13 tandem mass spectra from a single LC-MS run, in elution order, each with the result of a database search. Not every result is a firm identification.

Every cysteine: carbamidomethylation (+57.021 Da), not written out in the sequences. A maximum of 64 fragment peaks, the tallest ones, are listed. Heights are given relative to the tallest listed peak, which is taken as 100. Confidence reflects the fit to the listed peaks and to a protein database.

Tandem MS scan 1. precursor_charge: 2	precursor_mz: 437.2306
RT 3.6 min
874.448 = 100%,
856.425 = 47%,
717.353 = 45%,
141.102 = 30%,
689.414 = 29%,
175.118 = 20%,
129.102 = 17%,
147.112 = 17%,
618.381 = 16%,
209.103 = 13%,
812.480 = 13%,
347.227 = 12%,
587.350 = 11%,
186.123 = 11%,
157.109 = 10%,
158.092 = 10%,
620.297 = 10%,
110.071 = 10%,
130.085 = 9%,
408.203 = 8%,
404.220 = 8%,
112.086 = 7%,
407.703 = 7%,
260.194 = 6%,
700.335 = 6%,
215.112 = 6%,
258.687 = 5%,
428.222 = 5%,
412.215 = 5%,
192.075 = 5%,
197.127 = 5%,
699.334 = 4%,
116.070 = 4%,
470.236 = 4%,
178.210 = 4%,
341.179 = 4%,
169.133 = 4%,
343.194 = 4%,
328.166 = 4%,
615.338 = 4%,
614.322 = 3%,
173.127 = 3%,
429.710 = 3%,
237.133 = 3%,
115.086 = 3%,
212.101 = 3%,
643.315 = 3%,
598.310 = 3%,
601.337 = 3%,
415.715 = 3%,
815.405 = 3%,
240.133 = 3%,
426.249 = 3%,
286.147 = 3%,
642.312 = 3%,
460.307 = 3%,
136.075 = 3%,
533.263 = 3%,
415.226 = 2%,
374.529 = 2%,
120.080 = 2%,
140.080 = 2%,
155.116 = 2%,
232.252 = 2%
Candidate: unknown

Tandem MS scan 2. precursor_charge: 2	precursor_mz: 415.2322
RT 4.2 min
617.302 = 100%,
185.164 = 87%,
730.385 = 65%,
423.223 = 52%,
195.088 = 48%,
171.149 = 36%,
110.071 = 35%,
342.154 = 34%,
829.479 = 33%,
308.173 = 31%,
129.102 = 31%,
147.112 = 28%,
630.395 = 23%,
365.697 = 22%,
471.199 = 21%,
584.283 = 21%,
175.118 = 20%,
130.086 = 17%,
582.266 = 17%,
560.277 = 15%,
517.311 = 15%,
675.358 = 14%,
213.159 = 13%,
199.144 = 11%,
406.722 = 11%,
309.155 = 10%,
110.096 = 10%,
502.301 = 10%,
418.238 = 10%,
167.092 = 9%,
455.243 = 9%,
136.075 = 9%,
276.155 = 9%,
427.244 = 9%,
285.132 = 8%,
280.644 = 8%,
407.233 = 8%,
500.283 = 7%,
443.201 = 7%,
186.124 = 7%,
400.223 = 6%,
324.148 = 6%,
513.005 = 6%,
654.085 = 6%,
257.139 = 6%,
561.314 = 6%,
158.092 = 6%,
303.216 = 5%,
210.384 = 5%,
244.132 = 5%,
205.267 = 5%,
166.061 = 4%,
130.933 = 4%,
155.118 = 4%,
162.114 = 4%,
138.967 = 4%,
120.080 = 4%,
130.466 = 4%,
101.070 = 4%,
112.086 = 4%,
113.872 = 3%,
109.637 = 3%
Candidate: unidentified

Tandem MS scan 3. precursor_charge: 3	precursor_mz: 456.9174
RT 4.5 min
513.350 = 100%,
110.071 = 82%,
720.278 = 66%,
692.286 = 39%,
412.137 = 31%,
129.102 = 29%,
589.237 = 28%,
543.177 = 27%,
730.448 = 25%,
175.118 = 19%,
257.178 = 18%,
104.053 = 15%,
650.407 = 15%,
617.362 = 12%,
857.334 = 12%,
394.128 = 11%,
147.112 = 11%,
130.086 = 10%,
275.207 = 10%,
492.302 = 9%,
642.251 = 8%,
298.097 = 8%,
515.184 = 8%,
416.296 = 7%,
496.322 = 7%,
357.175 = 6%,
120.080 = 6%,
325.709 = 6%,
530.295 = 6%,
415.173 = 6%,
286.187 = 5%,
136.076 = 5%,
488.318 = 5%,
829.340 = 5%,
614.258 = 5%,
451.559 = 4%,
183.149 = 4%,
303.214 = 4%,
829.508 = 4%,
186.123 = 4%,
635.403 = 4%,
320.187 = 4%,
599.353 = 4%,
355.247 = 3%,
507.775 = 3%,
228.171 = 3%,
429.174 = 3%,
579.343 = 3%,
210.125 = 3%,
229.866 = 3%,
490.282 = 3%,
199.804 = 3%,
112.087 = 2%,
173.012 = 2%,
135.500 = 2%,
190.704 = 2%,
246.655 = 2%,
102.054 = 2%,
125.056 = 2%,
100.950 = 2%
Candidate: no reliable match

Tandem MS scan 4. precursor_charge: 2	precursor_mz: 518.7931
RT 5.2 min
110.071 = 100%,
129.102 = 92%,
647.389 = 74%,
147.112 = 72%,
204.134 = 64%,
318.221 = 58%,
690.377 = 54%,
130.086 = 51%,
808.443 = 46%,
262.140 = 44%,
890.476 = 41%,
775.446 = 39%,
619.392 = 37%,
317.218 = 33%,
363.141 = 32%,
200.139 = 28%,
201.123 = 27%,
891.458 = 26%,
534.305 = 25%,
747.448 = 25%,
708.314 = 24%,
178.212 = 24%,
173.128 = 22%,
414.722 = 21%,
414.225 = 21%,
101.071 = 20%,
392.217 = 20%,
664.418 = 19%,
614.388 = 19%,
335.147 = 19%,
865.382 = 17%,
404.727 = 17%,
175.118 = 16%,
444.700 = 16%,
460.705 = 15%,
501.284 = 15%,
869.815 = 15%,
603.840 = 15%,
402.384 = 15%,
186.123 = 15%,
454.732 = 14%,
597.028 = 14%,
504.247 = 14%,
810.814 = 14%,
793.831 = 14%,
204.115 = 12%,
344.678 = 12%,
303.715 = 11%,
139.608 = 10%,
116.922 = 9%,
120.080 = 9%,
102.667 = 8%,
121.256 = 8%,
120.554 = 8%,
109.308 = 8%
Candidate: none found

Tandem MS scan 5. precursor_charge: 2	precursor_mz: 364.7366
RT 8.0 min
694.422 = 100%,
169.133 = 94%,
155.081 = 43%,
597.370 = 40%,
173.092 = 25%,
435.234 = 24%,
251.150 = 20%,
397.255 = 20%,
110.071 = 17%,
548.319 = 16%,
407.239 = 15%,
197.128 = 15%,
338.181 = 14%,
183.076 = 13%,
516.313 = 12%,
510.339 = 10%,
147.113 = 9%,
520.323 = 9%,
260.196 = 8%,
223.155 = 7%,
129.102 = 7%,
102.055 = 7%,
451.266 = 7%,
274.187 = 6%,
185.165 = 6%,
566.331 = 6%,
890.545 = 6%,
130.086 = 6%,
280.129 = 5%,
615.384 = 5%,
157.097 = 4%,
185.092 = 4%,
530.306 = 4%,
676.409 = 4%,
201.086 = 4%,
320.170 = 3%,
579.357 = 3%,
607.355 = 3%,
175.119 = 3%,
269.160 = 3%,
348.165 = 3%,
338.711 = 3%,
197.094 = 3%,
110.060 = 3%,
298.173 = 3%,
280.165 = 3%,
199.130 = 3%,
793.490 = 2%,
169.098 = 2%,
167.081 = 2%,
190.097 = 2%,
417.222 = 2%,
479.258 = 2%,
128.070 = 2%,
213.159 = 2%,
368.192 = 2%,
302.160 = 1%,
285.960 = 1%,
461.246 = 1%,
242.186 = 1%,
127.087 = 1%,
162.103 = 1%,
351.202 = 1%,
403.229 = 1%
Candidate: unassigned

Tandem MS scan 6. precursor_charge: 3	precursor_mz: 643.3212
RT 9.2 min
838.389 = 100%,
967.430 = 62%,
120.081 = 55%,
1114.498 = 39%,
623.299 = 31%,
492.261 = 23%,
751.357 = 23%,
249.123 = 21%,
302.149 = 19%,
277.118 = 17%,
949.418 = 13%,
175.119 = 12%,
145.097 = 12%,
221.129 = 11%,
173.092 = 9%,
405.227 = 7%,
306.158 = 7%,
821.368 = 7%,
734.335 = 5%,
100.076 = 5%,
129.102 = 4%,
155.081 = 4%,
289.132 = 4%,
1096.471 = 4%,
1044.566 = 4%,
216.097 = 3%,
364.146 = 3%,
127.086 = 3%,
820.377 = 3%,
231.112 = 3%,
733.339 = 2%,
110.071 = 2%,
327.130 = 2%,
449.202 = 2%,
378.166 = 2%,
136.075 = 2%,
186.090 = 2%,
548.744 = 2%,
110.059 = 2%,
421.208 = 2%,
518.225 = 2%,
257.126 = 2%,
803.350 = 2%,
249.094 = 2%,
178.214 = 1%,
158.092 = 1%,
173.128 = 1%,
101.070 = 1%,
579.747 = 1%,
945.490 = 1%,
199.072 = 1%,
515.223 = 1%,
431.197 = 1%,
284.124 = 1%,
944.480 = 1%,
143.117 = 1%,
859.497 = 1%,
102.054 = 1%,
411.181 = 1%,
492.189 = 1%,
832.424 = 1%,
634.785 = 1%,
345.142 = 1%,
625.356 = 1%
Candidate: unidentified

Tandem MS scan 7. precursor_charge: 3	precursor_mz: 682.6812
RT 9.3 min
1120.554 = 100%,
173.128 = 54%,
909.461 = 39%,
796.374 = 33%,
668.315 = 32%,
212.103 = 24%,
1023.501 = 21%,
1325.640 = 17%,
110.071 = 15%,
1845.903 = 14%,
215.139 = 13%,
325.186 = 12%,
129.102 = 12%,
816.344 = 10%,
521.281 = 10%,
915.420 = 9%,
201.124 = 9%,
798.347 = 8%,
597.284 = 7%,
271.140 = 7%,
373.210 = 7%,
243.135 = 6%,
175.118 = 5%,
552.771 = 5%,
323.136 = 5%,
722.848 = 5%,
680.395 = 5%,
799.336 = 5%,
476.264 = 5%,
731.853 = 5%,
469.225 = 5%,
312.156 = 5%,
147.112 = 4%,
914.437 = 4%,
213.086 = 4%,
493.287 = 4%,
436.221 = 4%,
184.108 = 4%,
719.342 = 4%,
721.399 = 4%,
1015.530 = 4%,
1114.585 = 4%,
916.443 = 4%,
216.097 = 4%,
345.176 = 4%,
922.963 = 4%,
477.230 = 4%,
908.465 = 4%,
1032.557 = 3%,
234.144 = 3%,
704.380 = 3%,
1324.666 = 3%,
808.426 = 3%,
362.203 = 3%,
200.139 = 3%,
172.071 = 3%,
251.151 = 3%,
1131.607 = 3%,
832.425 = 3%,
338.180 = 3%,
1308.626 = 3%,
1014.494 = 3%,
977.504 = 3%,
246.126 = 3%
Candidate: none found
Part of the spectrum fits: LEPNLQAQMYR, 2+, precursor 681.84. Ions: y1+ (175.118), b2+ (243.135), y2+ (338.180), y3+ (469.225), y4+ (597.284), y5+ (668.315), y6+ (796.374), y7+ (909.461), y8+ (1023.501), y9+ (1120.554)

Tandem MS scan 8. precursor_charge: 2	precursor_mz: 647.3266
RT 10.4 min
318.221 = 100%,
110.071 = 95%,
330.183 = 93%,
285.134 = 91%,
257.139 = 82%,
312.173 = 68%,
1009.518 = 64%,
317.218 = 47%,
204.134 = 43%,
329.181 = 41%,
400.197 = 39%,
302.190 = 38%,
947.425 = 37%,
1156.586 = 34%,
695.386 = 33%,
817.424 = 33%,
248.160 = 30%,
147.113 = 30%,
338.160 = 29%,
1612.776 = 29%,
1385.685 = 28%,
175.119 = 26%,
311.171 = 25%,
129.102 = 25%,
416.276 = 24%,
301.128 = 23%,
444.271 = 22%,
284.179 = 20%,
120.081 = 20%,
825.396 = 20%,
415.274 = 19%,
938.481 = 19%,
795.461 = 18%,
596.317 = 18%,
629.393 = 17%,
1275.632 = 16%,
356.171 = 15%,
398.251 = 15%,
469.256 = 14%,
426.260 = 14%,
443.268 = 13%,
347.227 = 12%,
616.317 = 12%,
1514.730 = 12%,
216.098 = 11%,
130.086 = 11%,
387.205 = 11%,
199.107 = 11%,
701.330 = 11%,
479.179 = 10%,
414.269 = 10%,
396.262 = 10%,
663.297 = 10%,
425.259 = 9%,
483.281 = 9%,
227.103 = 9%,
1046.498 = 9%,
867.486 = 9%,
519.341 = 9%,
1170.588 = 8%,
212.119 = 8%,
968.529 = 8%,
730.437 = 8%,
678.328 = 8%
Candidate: no confident match

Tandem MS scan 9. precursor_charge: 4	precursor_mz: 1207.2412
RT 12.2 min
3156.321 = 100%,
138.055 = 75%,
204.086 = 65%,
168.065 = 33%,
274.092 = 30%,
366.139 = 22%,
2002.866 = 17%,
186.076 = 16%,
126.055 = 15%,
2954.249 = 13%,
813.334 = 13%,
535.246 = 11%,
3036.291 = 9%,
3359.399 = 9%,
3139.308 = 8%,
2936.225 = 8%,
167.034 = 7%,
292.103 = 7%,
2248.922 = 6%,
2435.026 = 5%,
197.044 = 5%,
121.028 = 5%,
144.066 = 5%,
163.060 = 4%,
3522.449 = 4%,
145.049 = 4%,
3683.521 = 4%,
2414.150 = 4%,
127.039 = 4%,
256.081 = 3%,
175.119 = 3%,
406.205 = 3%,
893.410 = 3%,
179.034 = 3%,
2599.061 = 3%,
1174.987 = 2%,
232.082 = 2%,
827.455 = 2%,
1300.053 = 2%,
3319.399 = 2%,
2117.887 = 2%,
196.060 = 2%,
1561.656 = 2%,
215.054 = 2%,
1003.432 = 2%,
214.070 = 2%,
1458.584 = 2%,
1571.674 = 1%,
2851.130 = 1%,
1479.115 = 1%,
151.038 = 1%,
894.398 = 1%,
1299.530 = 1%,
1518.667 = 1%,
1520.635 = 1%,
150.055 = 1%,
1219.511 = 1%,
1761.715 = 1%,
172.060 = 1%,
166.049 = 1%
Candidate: unidentified

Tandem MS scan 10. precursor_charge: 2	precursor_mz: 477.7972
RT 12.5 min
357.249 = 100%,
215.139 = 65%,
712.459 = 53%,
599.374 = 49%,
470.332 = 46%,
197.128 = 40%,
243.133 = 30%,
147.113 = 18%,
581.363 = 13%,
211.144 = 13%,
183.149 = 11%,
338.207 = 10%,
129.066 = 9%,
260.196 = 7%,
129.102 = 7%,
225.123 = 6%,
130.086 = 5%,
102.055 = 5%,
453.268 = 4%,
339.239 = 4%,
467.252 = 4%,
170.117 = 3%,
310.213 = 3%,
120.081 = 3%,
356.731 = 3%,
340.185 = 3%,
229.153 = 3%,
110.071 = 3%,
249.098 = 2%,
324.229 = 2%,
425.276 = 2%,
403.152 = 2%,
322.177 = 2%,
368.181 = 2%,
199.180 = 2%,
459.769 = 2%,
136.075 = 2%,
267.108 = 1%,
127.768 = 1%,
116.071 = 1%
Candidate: EIIELPLK 95%
Ion assignments:
357.249 = 100% <y3+>,
215.139 = 65% <a2+>,
712.459 = 53% <y6+>,
599.374 = 49% <y5+>,
470.332 = 46% <y4+>,
197.128 = 40% <unknown>,
243.133 = 30% <b2+>,
147.113 = 18% <y1+>,
581.363 = 13% <y5-H2O+>,
211.144 = 13% <LP internal>,
183.149 = 11% <LP-CO internal>,
338.207 = 10% <b3-H2O+>,
129.066 = 9% <unknown>,
260.196 = 7% <y2+>,
129.102 = 7% <y1-H2O+>,
225.123 = 6% <b2-H2O+>,
130.086 = 5% <y1-NH3+>,
102.055 = 5% <a1+>,
453.268 = 4% <IELP internal>,
339.239 = 4% <y3-H2O+>,
467.252 = 4% <b4-H2O+>,
170.117 = 3% <unknown>,
310.213 = 3% <unknown>,
120.081 = 3% <unknown>,
356.731 = 3% <y6++>,
340.185 = 3% <ELP internal>,
229.153 = 3% <unknown>,
110.071 = 3% <unknown>,
249.098 = 2% <unknown>,
324.229 = 2% <LPL internal>,
425.276 = 2% <unknown>,
403.152 = 2% <unknown>,
322.177 = 2% <ELP-H2O internal>,
368.181 = 2% <unknown>,
199.180 = 2% <unknown>,
459.769 = 2% <unknown>,
136.075 = 2% <unknown>,
267.108 = 1% <unknown>,
127.768 = 1% <unknown>,
116.071 = 1% <unknown>

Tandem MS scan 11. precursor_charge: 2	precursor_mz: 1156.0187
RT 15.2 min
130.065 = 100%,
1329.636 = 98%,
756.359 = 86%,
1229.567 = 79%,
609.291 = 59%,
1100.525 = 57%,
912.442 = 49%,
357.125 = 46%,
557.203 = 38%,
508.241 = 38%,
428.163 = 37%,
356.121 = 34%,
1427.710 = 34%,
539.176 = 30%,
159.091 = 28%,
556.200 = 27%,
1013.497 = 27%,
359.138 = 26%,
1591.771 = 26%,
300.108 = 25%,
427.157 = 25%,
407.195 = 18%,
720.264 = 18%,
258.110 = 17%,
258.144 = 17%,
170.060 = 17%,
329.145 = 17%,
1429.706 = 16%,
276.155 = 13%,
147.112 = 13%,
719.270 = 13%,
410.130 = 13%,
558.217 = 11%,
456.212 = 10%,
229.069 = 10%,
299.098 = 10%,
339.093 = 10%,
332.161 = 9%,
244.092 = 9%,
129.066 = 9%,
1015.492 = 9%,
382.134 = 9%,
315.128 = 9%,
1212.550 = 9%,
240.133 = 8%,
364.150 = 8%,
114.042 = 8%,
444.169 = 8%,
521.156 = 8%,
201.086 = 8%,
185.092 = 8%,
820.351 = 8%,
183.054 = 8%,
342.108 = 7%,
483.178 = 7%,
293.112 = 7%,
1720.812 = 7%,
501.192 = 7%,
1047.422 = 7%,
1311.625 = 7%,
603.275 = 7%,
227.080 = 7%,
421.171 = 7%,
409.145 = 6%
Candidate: unidentified

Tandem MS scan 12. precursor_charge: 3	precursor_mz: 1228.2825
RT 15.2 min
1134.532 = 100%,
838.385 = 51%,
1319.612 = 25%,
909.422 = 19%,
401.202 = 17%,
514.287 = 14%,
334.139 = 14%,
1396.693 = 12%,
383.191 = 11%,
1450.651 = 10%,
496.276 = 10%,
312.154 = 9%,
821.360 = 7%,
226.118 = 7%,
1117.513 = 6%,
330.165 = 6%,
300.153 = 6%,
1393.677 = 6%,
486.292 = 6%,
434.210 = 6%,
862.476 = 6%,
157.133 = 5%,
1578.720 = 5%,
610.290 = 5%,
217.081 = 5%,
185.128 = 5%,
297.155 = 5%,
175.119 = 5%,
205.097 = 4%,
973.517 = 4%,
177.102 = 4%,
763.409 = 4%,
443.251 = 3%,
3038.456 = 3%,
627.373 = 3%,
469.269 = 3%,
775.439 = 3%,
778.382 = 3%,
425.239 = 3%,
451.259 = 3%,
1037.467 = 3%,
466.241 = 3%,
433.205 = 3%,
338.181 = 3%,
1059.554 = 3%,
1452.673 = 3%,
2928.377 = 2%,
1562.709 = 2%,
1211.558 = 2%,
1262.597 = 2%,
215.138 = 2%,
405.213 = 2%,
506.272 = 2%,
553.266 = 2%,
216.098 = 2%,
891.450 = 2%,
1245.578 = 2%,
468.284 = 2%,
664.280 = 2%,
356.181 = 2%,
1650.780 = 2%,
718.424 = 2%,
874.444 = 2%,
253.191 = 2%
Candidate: ALDTLIQSGPALSHLVSQTTAQMGQPQAPMGSYQR 98%
Ion assignments:
1134.532 = 100% <y10+>,
838.385 = 51% <y7+>,
1319.612 = 25% <y12+>,
909.422 = 19% <y8+>,
401.202 = 17% <b4+>,
514.287 = 14% <b5+>,
334.139 = 14% <unknown>,
1396.693 = 12% <unknown>,
383.191 = 11% <b4-H2O+>,
1450.651 = 10% <y13+>,
496.276 = 10% <b5-H2O+>,
312.154 = 9% <LDT-H2O internal>,
821.360 = 7% <y7-NH3+>,
226.118 = 7% <QP internal>,
1117.513 = 6% <y10-NH3+>,
330.165 = 6% <LDT internal>,
300.153 = 6% <b3+>,
1393.677 = 6% <unknown>,
486.292 = 6% <a5+>,
434.210 = 6% <unknown>,
862.476 = 6% <unknown>,
157.133 = 5% <a2+>,
1578.720 = 5% <y14+>,
610.290 = 5% <y5+>,
217.081 = 5% <DT internal>,
185.128 = 5% <b2+>,
297.155 = 5% <PQA internal>,
175.119 = 5% <y1+>,
205.097 = 4% <unknown>,
973.517 = 4% <unknown>,
177.102 = 4% <unknown>,
763.409 = 4% <unknown>,
443.251 = 3% <LDTL internal>,
3038.456 = 3% <y29-H2O+>,
627.373 = 3% <b6+>,
469.269 = 3% <unknown>,
775.439 = 3% <unknown>,
778.382 = 3% <unknown>,
425.239 = 3% <unknown>,
451.259 = 3% <unknown>,
1037.467 = 3% <y9+>,
466.241 = 3% <y3+>,
433.205 = 3% <unknown>,
338.181 = 3% <LSH internal>,
1059.554 = 3% <unknown>,
1452.673 = 3% <unknown>,
2928.377 = 2% <y28+>,
1562.709 = 2% <unknown>,
1211.558 = 2% <unknown>,
1262.597 = 2% <y11+>,
215.138 = 2% <TL internal>,
405.213 = 2% <unknown>,
506.272 = 2% <PALSH internal>,
553.266 = 2% <y4+>,
216.098 = 2% <QS internal>,
891.450 = 2% <unknown>,
1245.578 = 2% <y11-NH3+>,
468.284 = 2% <unknown>,
664.280 = 2% <unknown>,
356.181 = 2% <unknown>,
1650.780 = 2% <unknown>,
718.424 = 2% <unknown>,
874.444 = 2% <unknown>,
253.191 = 2% <unknown>

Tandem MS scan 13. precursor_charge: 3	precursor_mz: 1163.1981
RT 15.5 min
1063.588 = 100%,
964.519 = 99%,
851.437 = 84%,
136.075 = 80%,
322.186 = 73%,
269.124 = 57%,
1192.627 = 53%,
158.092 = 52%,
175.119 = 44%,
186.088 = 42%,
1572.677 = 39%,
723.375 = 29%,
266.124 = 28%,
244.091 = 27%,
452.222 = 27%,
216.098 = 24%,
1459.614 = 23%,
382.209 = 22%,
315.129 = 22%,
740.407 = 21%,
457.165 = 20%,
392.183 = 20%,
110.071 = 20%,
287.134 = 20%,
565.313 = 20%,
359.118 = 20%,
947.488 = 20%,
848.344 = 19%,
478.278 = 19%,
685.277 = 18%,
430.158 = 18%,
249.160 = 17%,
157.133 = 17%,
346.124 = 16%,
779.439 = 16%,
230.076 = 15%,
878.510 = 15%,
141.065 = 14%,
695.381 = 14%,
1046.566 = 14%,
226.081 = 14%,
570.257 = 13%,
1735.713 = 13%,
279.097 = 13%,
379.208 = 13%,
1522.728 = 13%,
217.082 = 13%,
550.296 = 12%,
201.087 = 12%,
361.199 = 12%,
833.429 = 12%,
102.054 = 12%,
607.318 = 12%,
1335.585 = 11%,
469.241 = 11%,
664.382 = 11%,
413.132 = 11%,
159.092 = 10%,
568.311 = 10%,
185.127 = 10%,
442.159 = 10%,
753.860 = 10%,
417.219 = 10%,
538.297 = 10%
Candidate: none found

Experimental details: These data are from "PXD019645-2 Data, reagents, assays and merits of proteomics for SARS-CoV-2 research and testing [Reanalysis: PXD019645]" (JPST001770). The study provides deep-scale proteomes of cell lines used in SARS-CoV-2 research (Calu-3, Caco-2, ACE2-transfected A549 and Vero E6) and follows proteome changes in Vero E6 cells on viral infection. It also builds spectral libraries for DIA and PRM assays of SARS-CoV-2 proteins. Proteins were cut into peptides with trypsin. Instrument | Orbitrap Fusion Lumos.